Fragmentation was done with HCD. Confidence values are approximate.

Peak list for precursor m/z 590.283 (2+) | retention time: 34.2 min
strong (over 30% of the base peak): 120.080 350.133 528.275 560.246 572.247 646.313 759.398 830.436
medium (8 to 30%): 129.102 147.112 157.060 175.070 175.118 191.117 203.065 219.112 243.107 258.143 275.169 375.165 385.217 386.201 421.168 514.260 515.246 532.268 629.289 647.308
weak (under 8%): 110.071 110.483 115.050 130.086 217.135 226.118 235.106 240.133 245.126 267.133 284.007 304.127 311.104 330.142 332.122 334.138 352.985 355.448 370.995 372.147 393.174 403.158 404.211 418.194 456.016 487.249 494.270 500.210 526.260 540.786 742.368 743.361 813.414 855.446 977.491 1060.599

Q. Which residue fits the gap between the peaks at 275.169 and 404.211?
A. The match is glutamate (E): gap 129.042, residue mass 129.043.

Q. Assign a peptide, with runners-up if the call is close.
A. {"SDFAINQEQK": "secure"}

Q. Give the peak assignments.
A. 120.080 = immonium F | 129.102 = y1-H2O | 130.086 = y1-NH3 | 147.112 = y1 | 175.070 = a2 | 191.117 = int FA-CO | 203.065 = b2 | 219.112 = int FA | 243.107 = int NQ | 258.143 = y2-NH3 | 275.169 = y2 | 332.122 = b3-H2O | 334.138 = int DFA | 350.133 = b3 | 372.147 = int NQE | 386.201 = y3-H2O | 393.174 = a4 | 403.158 = b4-H2O | 404.211 = y3 | 421.168 = b4 | 500.210 = int NQEQ | 514.260 = y4-H2O | 515.246 = y4-NH3 | 532.268 = y4 | 629.289 = y5-NH3 | 646.313 = y5 | 742.368 = y6-NH3 | 759.398 = y6 | 813.414 = y7-NH3 | 830.436 = y7 | 977.491 = y8

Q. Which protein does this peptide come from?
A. Small ribosomal subunit protein mS39 (PTCD3, Q96EY7), residues 651 to 660.

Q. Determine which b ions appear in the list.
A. b2, b3 and b4.

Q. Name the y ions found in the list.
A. y1, y2, y3, y4, y5, y6, y7 and y8.

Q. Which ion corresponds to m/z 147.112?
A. At m/z 147.112 the ion is y1, which denotes the last residue (K), charge 1+.